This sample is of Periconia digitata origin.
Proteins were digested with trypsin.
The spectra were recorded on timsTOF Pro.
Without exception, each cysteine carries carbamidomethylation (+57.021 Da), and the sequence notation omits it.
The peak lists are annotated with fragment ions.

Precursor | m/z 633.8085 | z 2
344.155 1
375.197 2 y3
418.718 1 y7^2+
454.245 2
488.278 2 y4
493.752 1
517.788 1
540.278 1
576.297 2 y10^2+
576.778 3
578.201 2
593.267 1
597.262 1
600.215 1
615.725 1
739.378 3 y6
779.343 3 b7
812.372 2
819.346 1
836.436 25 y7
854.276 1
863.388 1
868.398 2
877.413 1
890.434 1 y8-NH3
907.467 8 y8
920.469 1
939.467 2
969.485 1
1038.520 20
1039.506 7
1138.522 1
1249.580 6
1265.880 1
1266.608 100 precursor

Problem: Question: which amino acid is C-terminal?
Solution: Arginine, symbol R.

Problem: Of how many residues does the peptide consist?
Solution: It contains 11 residues.

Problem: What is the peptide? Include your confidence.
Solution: DIMAPNHLAER
Estimated confidence: 99%

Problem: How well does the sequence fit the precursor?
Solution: By calculation the m/z is 633.8166, which means an error of -12.8 ppm.